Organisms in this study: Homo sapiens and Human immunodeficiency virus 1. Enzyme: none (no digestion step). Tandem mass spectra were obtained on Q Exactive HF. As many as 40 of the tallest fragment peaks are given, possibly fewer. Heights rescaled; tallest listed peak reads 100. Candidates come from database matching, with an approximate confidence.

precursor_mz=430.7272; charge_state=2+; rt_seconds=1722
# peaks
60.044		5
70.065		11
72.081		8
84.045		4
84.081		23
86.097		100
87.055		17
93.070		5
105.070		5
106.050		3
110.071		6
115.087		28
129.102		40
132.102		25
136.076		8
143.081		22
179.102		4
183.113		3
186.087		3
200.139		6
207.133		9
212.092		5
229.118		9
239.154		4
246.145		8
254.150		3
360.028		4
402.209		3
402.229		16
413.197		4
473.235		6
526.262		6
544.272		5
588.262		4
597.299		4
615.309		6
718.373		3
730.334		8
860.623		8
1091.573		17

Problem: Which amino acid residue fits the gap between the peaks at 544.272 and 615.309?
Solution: The gap amounts to 71.037; the matching residue is alanine (A) at residue mass 71.037.

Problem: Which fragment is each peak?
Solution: {"y1": 132.102, "y2": 246.145, "y7": 718.373, "b2": 143.081, "b6": 544.272, "b7": 615.309, "y2-NH3": 229.118, "b3-NH3": 254.150, "b6-H2O": 526.262, "b7-H2O": 597.299, "a2": 115.087, "int AN": 186.087, "int AK": 200.139, "Imm-K-NH3": 84.081, "Imm-L/I": 86.097, "Imm-N": 87.055}

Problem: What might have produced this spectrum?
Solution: {"AAKDGTANL": 0.99}

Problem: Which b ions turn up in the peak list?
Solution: b2, b6 and b7.